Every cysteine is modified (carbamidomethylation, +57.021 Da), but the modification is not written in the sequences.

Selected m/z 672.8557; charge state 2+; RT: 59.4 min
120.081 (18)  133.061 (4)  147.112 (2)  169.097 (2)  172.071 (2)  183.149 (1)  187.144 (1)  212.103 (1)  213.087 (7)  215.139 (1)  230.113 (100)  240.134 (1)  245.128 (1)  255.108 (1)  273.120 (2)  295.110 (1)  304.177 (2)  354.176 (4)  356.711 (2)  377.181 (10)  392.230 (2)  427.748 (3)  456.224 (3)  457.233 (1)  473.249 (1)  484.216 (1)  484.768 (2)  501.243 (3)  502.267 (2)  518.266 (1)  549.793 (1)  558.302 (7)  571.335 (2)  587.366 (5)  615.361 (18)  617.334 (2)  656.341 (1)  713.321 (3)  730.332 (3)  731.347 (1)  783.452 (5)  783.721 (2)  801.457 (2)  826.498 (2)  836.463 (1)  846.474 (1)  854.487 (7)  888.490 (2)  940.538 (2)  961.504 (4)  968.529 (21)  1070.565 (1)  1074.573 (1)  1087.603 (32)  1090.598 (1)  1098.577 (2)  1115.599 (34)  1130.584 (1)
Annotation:
ion	m/z
y1 +N	133.06
y2 +P	230.11
y3 +F	377.18
b2 +RF	304.18
b5 +PTL	615.36
b6 2+ +P	356.71
b7 +A	783.45
b7 2+	392.23
b8 +A	854.49
b8 2+	427.75
b9 +N	968.53
b9 2+	484.77
b10 +F	1115.60
b10 2+	558.30
y2-H2O	212.10
y2-NH3	213.09
y7-NH3	713.32
b10-NH3	1098.58
b10-NH3 2+	549.79
a5	587.37
a9	940.54
a10	1087.60
internal PA	169.10
internal TL-CO	187.14
internal TL	215.14
internal PAA	240.13
internal FP	245.13
internal PAAN	354.18
internal PAANF	501.24
F immonium	120.08
Ranked matches:
  RFPTLPAANFPN: 99%
PTMs: none; Monoisotopic mass: 1343.6986 Da; Share of listed intensity explained: 86%; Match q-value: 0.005; Protein match: Phycobiliprotein ApcE (apcE, Q55544); Location: 857-868

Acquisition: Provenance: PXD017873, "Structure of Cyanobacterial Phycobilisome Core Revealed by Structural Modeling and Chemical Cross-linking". Source species: Synechocystis sp. PCC 6803 substr. GT-S. Sample details: treatment: BS3 chemical cross-linking. Proteolysis: trypsin. Instrument: Q Exactive HF.